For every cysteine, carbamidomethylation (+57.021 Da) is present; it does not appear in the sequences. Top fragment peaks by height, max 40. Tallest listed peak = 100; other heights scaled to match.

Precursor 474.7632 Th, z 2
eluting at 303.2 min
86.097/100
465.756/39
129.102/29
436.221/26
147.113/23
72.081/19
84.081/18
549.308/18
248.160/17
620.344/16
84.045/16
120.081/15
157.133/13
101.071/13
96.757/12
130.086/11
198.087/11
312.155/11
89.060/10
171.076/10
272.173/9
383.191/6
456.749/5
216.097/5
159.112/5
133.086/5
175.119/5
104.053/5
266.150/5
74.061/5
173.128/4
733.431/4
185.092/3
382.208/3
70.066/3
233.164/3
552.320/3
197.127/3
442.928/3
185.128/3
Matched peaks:
| m/z | ion |
|---|---|
| 74.061 | imm. T |
| 84.045 | imm. Q-NH3 |
| 84.081 | imm. K-NH3 |
| 86.097 | imm. L/I |
| 101.071 | a1 |
| 104.053 | imm. M |
| 129.102 | y1-H2O |
| 130.086 | y1-NH3 |
| 147.113 | y1 |
| 157.133 | internal LA-CO |
| 185.128 | internal LA |
| 198.087 | b2-H2O |
| 216.097 | b2 |
| 248.160 | y2 |
| 266.150 | y5-H2O(2+) |
| 312.155 | b3-NH3 |
| 382.208 | b4-H2O |
| 383.191 | b4-NH3 |
| 436.221 | y4 |
| 465.756 | parent-H2O(2+) |
| 549.308 | y5 |
| 552.320 | b6-H2O |
| 620.344 | y6 |
| 733.431 | y7 |
Call: QSLALGMTK
Posterior probability: 99%
Competing matches: nothing close
Modifications: none
Molecular formula: C40H73N11O13S
Theoretical neutral mass: 947.5110 Da
Precursor error: +0.9 ppm
Share of listed intensity explained: 78%
Bond coverage: 6 of 8
Source protein: Aminopeptidase (TRIADDRAFT_36517, B3S7T8)

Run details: Derived from Trichoplax sp. H2. Conditions of this sample: material: whole animals. Proteins were digested with trypsin. Acquisition: HCD on Q Exactive.